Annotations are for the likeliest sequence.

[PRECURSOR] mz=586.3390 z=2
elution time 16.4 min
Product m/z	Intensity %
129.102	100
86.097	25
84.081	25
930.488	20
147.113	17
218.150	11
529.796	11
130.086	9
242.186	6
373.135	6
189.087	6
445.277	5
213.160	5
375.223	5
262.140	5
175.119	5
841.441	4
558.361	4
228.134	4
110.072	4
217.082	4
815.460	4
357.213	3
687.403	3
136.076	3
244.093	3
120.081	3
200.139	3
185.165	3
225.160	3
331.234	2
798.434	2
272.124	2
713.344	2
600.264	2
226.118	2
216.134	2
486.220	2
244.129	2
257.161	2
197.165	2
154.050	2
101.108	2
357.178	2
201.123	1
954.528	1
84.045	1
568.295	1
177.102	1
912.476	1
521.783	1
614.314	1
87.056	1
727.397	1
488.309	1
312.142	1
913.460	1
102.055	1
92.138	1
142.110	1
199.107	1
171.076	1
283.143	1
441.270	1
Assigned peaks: 147.113 (y1 +K), 218.150 (y2 +A), 331.234 (y3 +I), 445.277 (y4 +N), 558.361 (y5 +I), 687.403 (y6 +E), 815.460 (y7 +Q), 930.488 (y8 +D), 529.796 (y9(2+) +K), 242.186 (b2 +LK), 357.213 (b3 +D), 614.314 (b5 +QE), 727.397 (b6 +I), 841.441 (b7 +N), 954.528 (b8 +I), 129.102 (y1-H2O), 130.086 (y1-NH3), 200.139 (y2-H2O), 201.123 (y2-NH3), 798.434 (y7-NH3), 912.476 (y8-H2O), 913.460 (y8-NH3), 225.160 (b2-NH3), 357.178 (internal EIN), 373.135 (internal DQE), 486.220 (internal DQEI), 84.045 (immonium E-H2O), 84.081 (immonium K-NH3), 86.097 (immonium L/I), 87.056 (immonium N), 101.108 (immonium K), 102.055 (immonium E)
Best hit: LKDQEINIAK
ID confidence: firm
Mods: none
Chemical formula: C51H90N14O17
Calculated mass: 1170.6608 Da
Precursor error: +2.2 ppm
Intensity explained: 78%
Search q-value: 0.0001
Protein: Tyrosine--tRNA ligase (tyrS, A3DDC9)
Protein positions: 282-291
Protein's organism: Acetivibrio thermocellus
Precursor neutral mass: 1170.663 Da

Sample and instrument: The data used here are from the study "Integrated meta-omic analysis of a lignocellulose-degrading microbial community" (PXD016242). Conditions of this sample: organism: SEM1b microbial consortium (Ruminiclostridium thermocellum, Coprothermobacter proteolyticus, Methanothermobacter thermautotrophicus and others); material: cells from culture; medium: spruce cellulose medium; time: 23 h. Proteins were digested with trypsin. Tandem mass spectra were obtained on Q Exactive by means of HCD fragmentation.